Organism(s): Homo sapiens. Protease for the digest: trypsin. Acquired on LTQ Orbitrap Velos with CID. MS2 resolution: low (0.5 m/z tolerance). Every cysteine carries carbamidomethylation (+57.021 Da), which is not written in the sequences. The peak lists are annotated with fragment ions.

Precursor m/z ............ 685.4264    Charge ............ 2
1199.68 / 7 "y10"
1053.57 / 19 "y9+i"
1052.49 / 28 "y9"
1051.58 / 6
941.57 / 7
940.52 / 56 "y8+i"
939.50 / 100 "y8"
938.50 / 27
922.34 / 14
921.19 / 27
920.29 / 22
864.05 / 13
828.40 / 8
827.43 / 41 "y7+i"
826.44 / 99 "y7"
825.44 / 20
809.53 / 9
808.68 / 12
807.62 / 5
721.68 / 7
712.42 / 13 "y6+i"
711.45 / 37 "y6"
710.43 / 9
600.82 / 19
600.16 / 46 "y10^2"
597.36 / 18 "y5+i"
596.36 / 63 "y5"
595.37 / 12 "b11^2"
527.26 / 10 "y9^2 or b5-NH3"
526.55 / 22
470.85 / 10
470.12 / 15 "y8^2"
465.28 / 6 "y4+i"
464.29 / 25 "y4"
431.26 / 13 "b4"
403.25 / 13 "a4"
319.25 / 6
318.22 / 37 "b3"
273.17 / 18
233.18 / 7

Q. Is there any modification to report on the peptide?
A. Yes, it bears a SILAC label on K8 and a heavy SILAC label on R12.

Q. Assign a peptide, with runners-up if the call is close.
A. GLFIIDDK[Label:2H(4)]GILR[Label:13C(6)]
Assignment confidence: 0.99